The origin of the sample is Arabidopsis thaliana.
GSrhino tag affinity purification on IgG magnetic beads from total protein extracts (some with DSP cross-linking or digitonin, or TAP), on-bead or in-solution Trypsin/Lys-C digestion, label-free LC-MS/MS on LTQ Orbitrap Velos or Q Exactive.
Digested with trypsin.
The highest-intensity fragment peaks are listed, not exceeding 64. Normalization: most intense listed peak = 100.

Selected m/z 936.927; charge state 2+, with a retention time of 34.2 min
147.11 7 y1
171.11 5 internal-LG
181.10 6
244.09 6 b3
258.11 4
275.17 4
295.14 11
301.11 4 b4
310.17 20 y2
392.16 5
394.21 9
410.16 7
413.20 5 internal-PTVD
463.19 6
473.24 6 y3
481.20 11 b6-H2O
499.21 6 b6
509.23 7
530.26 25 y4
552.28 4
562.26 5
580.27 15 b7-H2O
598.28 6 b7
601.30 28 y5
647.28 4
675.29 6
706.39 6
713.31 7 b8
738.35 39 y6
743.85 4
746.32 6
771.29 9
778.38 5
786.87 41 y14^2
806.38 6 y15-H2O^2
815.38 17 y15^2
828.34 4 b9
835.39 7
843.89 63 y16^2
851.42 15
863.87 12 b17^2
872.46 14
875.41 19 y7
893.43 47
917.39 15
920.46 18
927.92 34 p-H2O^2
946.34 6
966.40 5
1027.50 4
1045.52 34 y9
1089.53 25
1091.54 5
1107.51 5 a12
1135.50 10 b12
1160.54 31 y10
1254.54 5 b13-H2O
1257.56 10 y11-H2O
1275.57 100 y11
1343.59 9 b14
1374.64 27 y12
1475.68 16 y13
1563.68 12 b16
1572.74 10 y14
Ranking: {"ADGGPTVDDLGHHAGYYK": "99%"}
Modifications: none
Share of listed intensity explained: 71%
Observed mass: 1871.839 Da
Residues the ladder does not order: A1-D2, L10-G11